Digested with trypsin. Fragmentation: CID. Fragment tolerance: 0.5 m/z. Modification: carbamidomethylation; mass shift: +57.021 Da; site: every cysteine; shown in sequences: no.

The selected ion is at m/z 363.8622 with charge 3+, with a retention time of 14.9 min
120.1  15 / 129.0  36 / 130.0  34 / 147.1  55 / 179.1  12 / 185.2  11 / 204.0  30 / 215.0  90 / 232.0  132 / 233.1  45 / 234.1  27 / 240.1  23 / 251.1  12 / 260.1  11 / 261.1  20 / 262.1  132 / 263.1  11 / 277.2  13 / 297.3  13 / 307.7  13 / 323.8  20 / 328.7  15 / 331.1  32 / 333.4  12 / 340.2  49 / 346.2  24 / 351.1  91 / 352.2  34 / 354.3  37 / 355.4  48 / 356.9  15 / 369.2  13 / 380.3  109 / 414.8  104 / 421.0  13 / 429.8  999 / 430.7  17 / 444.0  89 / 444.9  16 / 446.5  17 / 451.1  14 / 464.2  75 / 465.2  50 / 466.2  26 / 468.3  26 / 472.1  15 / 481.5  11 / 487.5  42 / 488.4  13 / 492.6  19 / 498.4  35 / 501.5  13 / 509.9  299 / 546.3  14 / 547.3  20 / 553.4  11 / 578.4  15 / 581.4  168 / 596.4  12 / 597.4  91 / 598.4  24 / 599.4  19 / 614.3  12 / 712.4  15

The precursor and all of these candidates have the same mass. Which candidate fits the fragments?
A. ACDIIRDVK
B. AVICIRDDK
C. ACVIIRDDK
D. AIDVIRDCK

C fits best. Ion matches (b and y): 5 for A, 8 for B, 12 for C and 6 for D.

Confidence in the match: secure
Peak identities: y1 147.1 | y2 262.1 | y6++ 380.3 | y7++ 429.8 | y8++ 509.9 | b2 232.0 | b3 331.1 | b7++ 414.8 | y1-H2O 129.0 | b2-NH3 215.0 | a2 204.0